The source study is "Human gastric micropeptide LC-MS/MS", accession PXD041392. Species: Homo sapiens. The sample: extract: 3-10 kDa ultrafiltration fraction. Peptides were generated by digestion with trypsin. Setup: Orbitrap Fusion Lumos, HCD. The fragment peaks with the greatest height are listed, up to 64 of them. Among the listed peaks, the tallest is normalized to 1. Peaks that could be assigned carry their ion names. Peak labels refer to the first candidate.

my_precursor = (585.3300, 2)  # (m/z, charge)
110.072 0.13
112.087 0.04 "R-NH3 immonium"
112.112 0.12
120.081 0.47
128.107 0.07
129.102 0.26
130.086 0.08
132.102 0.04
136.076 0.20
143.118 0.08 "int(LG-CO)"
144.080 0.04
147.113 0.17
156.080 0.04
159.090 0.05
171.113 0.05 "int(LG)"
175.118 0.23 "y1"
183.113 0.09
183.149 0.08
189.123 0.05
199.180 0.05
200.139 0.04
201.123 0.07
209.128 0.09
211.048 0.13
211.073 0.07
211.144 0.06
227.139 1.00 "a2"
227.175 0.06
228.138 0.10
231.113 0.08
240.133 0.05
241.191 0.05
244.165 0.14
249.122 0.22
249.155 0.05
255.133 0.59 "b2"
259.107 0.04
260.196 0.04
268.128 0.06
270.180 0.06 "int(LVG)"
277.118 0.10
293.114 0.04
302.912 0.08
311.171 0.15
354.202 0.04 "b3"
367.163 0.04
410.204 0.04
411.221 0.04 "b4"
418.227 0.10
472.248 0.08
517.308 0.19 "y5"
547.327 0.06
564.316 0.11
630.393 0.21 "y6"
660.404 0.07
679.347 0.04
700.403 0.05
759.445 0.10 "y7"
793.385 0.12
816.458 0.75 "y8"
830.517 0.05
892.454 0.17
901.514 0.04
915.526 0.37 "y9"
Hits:
- (+26)-DLVGELGTALR (prob. 0.85)
Theoretical neutral mass: 1168.6452 Da | Matched intensity: 45% | Bonds covered: 6 of 10 | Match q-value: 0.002 | Protein match: Tissue alpha-L-fucosidase (FUCA1, P04066)